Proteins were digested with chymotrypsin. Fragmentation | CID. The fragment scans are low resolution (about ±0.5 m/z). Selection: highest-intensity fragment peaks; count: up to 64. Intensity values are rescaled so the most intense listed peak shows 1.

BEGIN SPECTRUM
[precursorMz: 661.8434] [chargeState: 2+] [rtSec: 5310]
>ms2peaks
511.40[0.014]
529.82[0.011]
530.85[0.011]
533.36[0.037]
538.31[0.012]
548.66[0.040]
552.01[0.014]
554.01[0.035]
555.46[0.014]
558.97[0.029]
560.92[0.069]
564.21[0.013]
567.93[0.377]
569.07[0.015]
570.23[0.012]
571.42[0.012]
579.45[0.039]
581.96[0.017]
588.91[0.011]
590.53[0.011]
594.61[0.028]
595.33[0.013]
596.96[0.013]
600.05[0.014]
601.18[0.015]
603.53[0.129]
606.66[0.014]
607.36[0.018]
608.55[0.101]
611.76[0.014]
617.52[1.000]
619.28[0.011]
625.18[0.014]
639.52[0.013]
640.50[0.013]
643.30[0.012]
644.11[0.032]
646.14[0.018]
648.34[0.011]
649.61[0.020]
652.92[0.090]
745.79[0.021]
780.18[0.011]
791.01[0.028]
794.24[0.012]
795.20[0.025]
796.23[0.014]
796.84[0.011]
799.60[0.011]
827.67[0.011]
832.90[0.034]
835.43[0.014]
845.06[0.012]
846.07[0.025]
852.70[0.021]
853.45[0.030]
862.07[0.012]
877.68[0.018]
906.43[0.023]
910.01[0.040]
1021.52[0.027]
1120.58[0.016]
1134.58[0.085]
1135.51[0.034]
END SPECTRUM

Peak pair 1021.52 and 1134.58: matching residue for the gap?
Gap: 113.06 | Match: leucine or isoleucine (L/I) | Residue mass: 113.08

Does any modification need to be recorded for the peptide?
No, there is none to report.

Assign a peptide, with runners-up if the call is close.
1. GGILHEPMADLVA - secure, 99%

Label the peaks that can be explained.
567.93 is b11++, 608.55 is b12-H2O++, 617.52 is b12++, 652.92 is precursor-H2O++, 906.43 is b9, 1021.52 is b10, 1134.58 is b11, 1135.51 is b11 isotope

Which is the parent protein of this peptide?
Beta-Ala-His dipeptidase (CNDP1, Q96KN2), residues 266 to 278.

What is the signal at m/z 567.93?
m/z 567.93 corresponds to b11++, i.e. the first 11 residues (GGILHEPMADL), charge 2+.

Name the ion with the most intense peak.
The peak at m/z 617.52 belongs to b12++, i.e. the first 12 residues (GGILHEPMADLV), charge 2+.